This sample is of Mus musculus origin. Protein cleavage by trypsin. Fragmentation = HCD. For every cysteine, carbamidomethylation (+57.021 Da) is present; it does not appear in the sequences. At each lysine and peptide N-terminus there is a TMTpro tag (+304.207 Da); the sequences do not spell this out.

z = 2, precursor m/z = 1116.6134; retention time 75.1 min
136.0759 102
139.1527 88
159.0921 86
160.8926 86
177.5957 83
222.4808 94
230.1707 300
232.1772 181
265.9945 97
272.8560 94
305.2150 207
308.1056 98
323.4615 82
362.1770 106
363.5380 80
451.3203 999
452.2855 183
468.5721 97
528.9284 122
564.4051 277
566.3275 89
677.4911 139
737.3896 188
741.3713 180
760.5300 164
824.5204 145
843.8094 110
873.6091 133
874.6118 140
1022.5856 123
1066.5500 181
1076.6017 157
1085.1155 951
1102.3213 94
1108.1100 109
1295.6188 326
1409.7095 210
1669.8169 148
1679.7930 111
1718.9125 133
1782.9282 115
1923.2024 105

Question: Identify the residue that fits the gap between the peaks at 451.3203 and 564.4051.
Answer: The observed gap, 113.0848, agrees with the residue mass of leucine or isoleucine (L/I), 113.0841.

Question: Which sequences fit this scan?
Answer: FNGNTLDNDIM[Oxidation]LIK - 99%

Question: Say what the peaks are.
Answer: 305.2150 cleaved tag; 451.3203 y1; 452.2855 b1; 564.4051 y2; 566.3275 b2; 677.4911 y3; 737.3896 b4; 760.5300 y4-64; 824.5204 y4; 873.6091 y5-64; 874.6118 y5-64 M+1; 1066.5500 b7; 1108.1100 precursor-17^2; 1295.6188 b9